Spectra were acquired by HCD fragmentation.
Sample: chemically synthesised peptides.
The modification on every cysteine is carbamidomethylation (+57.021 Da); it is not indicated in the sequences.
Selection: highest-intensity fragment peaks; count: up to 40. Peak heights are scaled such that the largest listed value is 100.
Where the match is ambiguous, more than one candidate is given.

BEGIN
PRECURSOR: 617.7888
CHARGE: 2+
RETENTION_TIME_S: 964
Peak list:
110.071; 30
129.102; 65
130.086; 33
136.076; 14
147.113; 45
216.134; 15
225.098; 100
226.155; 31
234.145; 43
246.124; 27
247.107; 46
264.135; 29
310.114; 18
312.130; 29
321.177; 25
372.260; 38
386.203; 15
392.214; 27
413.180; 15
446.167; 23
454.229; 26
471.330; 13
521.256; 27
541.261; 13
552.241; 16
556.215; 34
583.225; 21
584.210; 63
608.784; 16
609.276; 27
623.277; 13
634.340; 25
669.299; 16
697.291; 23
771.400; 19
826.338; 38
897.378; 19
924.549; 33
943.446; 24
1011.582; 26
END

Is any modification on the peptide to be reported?
None to report.

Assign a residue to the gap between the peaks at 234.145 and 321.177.
The residue mass of serine (S) is 87.032, which matches the gap of 87.032.

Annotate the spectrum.
y1 147.113
y2 234.145
y3 321.177
y4 392.214
y5 521.256
y6 634.340
y7 771.400
y7++ 386.203
y9 943.446
y1-H2O 129.102
y1-NH3 130.086
y2-H2O 216.134
b4-H2O 446.167
b5-H2O 583.225
b5-NH3 584.210
b6-NH3 697.291
b7-NH3 826.338
b7-H2O++ 413.180
b8-NH3 897.378
a2 264.135
p-H2O++ 608.784
p-NH3++ 609.276
GDH internal 310.114
imm(H) 110.071
imm(Y) 136.076

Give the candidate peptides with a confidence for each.
QYGDHLEASSK - firm, 99%
Likely co-fragmented peptide: SHSPIQDVPKK [z=2] - b2 225.098, b3 312.130, y3 372.260, y4 471.330, y8 924.549, y9 1011.582